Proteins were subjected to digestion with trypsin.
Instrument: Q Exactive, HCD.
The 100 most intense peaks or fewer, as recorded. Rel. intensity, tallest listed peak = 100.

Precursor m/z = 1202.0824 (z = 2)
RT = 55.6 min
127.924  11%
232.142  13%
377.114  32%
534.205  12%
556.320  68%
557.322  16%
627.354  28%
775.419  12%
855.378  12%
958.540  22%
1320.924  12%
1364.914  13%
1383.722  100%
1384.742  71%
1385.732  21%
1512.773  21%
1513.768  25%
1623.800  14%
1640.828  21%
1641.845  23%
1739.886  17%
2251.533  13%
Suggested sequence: TDC[Carbamidomethyl]LSSVQEPVNDIAFAPNLGR
Match confidence: low
Competing matches: TDC[Carbamidomethyl]LSSVQEPVNDLAFAPNLGR, very low
Observed mass: 2402.150 Da
Annotated peaks for the leading candidate: y2 = 232.142, y5 = 556.320, y6 = 627.354, y9 = 958.540, y13 = 1383.722, y14 = 1512.773, y15 = 1640.828, y16 = 1739.886, b3 = 377.114, y15-17 = 1623.800, y5 iso1 = 557.322, y14 iso1 = 1513.768, y15 iso1 = 1641.845